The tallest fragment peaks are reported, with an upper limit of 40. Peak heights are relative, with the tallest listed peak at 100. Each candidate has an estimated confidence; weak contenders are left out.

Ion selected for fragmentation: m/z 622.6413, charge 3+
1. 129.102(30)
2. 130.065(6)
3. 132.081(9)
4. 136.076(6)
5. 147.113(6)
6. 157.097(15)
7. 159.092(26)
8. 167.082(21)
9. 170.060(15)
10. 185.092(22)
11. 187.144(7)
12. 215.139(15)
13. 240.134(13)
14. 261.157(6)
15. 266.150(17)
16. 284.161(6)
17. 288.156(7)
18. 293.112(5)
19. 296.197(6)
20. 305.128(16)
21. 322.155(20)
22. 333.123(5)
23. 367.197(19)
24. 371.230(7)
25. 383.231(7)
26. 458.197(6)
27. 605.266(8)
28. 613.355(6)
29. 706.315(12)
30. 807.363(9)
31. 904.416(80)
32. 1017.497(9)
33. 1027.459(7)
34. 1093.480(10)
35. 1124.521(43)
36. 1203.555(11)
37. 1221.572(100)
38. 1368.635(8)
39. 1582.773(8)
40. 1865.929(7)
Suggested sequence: WYEIEKIPTTFEN[Ammonia-loss]GR
Estimated confidence: very low, 35%
Neutral mass: 1864.902 Da
Peak identities:
1. 129.102(30) (?)
2. 130.065(6) (?)
3. 132.081(9) (?)
4. 136.076(6) (immonium Y)
5. 147.113(6) (?)
6. 157.097(15) (?)
7. 159.092(26) (immonium W)
8. 167.082(21) (?)
9. 170.060(15) (?)
10. 185.092(22) (?)
11. 187.144(7) (?)
12. 215.139(15) (?)
13. 240.134(13) (?)
14. 261.157(6) (?)
15. 266.150(17) (?)
16. 284.161(6) (?)
17. 288.156(7) (?)
18. 293.112(5) (?)
19. 296.197(6) (?)
20. 305.128(16) (?)
21. 322.155(20) (a2)
22. 333.123(5) (?)
23. 367.197(19) (?)
24. 371.230(7) (int IEK)
25. 383.231(7) (?)
26. 458.197(6) (y4)
27. 605.266(8) (y5)
28. 613.355(6) (?)
29. 706.315(12) (y6)
30. 807.363(9) (y7)
31. 904.416(80) (y8)
32. 1017.497(9) (y9)
33. 1027.459(7) (?)
34. 1093.480(10) (?)
35. 1124.521(43) (?)
36. 1203.555(11) (?)
37. 1221.572(100) (?)
38. 1368.635(8) (?)
39. 1582.773(8) (?)
40. 1865.929(7) (?)

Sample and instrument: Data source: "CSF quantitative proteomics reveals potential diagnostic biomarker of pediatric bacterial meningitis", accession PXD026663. Derived from Homo sapiens. Sample details: material: cerebrospinal fluid. Enzymatic digestion was performed using trypsin. The mass spectrometer used for acquisition was Q Exactive. Fragments with a clear isotope pattern were recalculated as singly charged ions.